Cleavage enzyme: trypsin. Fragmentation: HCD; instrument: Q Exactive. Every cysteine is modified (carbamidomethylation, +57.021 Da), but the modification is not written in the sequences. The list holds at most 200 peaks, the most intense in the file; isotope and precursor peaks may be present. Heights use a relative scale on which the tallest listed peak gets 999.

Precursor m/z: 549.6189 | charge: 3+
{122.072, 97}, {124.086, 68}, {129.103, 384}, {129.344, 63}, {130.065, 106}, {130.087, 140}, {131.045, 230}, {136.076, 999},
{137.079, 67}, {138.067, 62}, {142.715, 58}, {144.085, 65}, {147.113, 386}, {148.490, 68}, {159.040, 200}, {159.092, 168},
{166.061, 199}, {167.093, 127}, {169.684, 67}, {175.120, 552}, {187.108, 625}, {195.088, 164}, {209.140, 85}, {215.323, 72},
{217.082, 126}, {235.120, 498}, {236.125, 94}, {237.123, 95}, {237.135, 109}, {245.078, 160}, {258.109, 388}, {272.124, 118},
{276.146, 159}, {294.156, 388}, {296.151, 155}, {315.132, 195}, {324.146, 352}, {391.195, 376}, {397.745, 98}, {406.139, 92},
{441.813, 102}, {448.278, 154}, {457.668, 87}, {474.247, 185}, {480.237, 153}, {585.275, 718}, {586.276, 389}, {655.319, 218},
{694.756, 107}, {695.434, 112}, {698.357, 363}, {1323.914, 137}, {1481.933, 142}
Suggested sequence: (+43.01)-DVGVHWVILGHSER
Certainty: 0.90
Competing matches: none in contention
Molecular formula: C73H111N23O21; Calculated monoisotopic mass: 1645.8325 Da; Precursor mass error: +1.4 ppm; Matched intensity: 36%; Cleavages seen: 7 of 13; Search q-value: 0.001; Residues whose order the peaks leave open: V4-I8, G10-H11, S12-E13
Ions assigned: a1+ at 131.045, b1+ at 159.040, imm W at 159.092, y1+ at 175.120, b2+ at 258.109, int. GVH at 294.156, b3+ at 315.132, y3+ at 391.195, int. GVHW at 480.237, y5+ at 585.275, y5+ isotope at 586.276, y6+ at 698.357